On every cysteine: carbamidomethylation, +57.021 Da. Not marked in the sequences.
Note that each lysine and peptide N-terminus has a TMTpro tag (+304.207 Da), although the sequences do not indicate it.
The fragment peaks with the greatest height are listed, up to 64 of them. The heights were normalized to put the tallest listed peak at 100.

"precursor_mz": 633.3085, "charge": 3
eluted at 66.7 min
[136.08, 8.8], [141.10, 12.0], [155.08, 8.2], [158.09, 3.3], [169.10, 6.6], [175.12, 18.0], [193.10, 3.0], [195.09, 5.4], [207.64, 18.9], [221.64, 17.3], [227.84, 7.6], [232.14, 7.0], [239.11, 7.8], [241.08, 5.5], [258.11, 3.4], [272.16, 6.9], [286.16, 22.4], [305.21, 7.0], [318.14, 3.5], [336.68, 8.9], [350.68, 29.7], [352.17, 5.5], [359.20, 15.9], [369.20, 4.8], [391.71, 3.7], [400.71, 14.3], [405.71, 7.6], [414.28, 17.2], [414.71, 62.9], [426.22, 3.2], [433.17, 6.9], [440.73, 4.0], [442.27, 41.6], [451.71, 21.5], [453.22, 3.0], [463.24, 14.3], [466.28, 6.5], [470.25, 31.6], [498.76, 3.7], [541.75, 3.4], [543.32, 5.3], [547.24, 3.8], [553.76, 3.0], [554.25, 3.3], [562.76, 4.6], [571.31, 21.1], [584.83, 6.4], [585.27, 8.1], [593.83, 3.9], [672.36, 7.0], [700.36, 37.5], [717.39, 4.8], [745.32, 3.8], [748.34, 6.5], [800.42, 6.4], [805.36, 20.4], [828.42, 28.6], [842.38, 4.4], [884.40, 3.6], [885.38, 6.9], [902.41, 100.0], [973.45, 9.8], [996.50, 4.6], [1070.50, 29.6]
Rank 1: HEEQPAPGYDTHGR, probability 0.99
Modified residues: only the fixed ones | Elemental formula: C75[13C]7H121N23[15N]2O27 | Calculated monoisotopic mass: 1896.9039 Da | Explained intensity: 83% | Bond coverage: 13 of 13 | Protein: Tight junction protein 1 (TJP1, Q07157) | Position in protein: 1157-1170 | Precursor neutral mass: 1896.904 Da | Residues whose order the peaks leave open: none
Annotation: 175.12: y(1) +R, 232.14: y(2) +G, 369.20: y(3) +H, 470.25: y(4) +T, 585.27: y(5) +D, 748.34: y(6) +Y, 805.36: y(7) +G, 902.41: y(8) +P, 451.71: y(8)²⁺, 973.45: y(9) +A, 1070.50: y(10) +P, 442.27: b(1) +H, 221.64: b(1)²⁺, 571.31: b(2) +E, 286.16: b(2)²⁺, 700.36: b(3) +E, 350.68: b(3)²⁺, 828.42: b(4) +Q, 414.71: b(4)²⁺, 463.24: b(5)²⁺ +P, 996.50: b(6) +A, 498.76: b(6)²⁺, 158.09: y(1)-NH3, 352.17: y(3)-NH3, 453.22: y(4)-NH3, 884.40: y(8)-H2O, 885.38: y(8)-NH3, 405.71: b(4)-H2O²⁺, 414.28: a(1), 543.32: a(2), 672.36: a(3), 800.42: a(4), 141.10: int. PA-CO, 155.08: int. PG, 169.10: int. PA, 195.09: int. HG, 239.11: int. TH, 258.11: int. EQ, 318.14: int. PGY, 433.17: int. PGYD, 136.08: Y immonium, 305.21: intact tag

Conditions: Species sampled: Homo sapiens. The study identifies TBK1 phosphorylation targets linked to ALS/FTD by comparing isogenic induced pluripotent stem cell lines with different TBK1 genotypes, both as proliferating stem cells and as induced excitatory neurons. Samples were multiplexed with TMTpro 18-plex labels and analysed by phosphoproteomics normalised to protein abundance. Recorded for this sample: method: TMTpro 18-plex, Orbitrap HCD MS2. Protease for the digest: trypsin. The data were collected using HCD fragmentation.